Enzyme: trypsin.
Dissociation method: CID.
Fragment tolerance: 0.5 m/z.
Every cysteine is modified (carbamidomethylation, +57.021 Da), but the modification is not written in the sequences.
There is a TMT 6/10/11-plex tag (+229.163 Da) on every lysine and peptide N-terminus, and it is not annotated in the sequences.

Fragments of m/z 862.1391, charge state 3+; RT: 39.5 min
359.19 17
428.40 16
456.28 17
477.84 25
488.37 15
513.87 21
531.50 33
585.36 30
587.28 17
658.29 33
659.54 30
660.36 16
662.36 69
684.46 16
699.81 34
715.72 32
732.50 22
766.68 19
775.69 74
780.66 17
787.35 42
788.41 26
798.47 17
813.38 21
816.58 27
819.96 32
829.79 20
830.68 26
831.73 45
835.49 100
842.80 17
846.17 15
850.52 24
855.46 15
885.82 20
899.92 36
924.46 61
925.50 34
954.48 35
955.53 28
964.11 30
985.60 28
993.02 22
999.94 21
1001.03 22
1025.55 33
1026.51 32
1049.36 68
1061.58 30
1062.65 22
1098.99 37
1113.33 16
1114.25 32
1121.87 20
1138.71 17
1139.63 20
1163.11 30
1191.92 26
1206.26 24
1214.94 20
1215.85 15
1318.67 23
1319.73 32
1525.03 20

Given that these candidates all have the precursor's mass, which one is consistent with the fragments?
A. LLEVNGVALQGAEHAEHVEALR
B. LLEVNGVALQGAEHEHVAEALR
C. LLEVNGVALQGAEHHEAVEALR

Candidate C, LLEVNGVALQGAEHHEAVEALR. How many b and y ions does each candidate match? 22 for A, 22 for B and 26 for C.

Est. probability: 0.99
Assigned peaks: 662.36: b11++, 1049.36: b18++, 924.46: y8, 787.35: y7, 899.92: b15++, 954.48: b7, 925.50: y8 iso1, 699.81: b18+++, 658.29: y6, 1025.55: b8, 531.50: y9++, 964.11: b16++, 1061.58: y9, 585.36: b3, 788.41: y7 iso1, 1318.67: y12, 1062.65: y9 iso1, 999.94: b17++, 1121.87: y21++, 766.68: b20+++, 780.66: y14++, 798.47: b5, 456.28: b2, 1138.71: b9, 587.28: y5, 359.19: y3, 428.40: b6++ or a2, 684.46: b4, 488.37: y4, 855.46: b6